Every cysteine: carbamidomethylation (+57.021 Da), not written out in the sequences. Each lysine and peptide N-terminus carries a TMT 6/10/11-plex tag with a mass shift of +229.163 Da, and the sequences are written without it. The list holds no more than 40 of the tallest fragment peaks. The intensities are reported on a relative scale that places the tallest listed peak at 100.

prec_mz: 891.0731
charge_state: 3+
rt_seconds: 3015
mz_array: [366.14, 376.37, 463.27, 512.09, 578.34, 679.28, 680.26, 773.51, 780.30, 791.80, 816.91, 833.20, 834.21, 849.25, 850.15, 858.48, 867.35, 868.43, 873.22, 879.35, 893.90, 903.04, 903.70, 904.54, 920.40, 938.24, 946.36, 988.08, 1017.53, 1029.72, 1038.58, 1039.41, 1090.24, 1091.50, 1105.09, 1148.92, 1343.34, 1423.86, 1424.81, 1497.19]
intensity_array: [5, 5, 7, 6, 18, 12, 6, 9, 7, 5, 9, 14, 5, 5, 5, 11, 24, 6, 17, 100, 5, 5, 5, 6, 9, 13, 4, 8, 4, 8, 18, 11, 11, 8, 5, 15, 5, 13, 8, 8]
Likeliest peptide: CEGPCPCPTEQSTASTTDSK
Confidence: 0.99
Elemental formula: C101[13C]8H177N27[15N]2O42S3 | Protein match: Testican-2 (Spock2, Q9ER58) | Measured neutral mass: 2670.197 Da | Stretches of unproven order: C1-C5, P6-C7, P8-Q11
Interpreted peaks:
y2+: 463.27
y3+: 578.34
y4+: 679.28
y4+ isotope: 680.26
b11++: 773.51
y5+: 780.30
y13++: 791.80
b12++: 816.91
b5+: 833.20
b5+ isotope: 834.21
y6-H2O+: 849.25
b13-H2O++: 858.48
y6+: 867.35
y6+ isotope: 868.43
b14-H2O++: 893.90
b14++: 903.04
y7-H2O+ or y15++: 920.40
y7+: 938.24
b15++: 946.36
b17-H2O++: 1038.58
y8+: 1039.41
b7+: 1090.24
b18++: 1105.09
b19++: 1148.92

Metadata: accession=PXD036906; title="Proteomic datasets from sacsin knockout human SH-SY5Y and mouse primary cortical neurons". Taxonomy: Mus musculus. enzyme=trypsin. Peptides were fragmented with CID. Expect fragment mass errors of up to 0.5 m/z.